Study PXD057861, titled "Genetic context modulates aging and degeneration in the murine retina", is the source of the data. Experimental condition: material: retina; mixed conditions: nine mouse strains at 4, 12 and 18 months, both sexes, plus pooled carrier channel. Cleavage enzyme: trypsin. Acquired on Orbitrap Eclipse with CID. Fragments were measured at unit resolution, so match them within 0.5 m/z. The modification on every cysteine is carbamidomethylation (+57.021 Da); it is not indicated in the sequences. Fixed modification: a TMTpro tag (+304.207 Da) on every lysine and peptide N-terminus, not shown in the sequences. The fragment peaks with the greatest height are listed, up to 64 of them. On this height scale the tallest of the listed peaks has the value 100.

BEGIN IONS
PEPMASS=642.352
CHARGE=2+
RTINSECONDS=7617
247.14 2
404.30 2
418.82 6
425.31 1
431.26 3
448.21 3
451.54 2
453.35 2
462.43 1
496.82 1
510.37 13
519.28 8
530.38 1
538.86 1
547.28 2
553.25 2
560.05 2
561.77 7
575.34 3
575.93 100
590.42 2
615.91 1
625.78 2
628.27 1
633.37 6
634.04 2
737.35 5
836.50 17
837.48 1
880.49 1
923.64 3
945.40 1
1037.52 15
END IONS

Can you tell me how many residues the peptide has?
8 amino acid residues.

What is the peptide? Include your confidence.
VWFVSNID
Conf.: 0.99

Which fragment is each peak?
{"247.14": "y2", "404.30": "b1", "431.26": "y4-NH3", "448.21": "y4", "547.28": "y5", "633.37": "precursor-H2O++", "737.35": "b3", "836.50": "b4", "837.48": "b4 M+1", "923.64": "b5", "1037.52": "b6"}